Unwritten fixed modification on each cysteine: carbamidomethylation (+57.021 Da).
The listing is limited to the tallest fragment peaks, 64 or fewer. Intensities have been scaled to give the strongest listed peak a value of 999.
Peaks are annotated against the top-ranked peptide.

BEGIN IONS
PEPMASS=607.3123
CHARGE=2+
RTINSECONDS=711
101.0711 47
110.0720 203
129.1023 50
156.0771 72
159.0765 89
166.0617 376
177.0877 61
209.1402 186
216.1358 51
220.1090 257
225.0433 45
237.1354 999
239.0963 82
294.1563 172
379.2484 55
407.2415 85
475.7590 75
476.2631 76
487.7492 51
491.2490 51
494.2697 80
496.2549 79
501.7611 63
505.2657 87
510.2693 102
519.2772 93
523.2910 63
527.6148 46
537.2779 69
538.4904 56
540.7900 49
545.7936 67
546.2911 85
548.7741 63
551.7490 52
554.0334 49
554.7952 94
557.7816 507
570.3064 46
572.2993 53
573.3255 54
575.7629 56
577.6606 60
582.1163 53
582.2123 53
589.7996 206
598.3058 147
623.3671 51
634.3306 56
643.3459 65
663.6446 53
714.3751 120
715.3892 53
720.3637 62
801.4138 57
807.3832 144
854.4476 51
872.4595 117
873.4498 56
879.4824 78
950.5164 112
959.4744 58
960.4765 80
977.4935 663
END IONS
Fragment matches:
ion	m/z
y2	177.0877
y7	720.3637
y8	807.3832
y10	977.4935
y11++	557.7816
b2	237.1354
b3	294.1563
b4	407.2415
b5	494.2697
b8	879.4824
b9	950.5164
b9++	475.7590
b10++	519.2772
b11++	554.7952
y2-H2O	159.0765
y10-H2O	959.4744
y10-NH3	960.4765
y11-H2O++	548.7741
b5-H2O	476.2631
b10-H2O++	510.2693
b11-H2O++	545.7936
a2	209.1402
a4	379.2484
p-H2O++	598.3058
int SK	216.1358
Q immonium	101.0711
H immonium	110.0720
b11-H2O++ iso1	546.2911
Peptide: VHGLSKEQASAS
Certainty: 99%
Modifications: none
Molecular formula: C50H84N16O19
Monoisotopic mass: 1212.6099 Da
Error: +0.2 ppm
Intensity explained: 61%
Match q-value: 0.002
Cleavage: one end was not made by the enzyme
Order taken from the database: K6-Q8

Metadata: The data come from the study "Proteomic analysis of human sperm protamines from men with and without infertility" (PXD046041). The sample was prepared from Homo sapiens. Hypotonic sperm lysis, reduction/alkylation, HCl acid extraction and TCA precipitation of protamines; SDS-PAGE protamine 1/2 bands digested with trypsin, chymotrypsin or elastase; nanoLC C18 30 min gradient, Orbitrap Fusion Lumos data-dependent MS/MS. Recorded for this sample: material: sperm; extract: acid-extracted protamines, gel bands of protamine 1 and 2. The digestion used chymotrypsin. Measured on Orbitrap Fusion Lumos.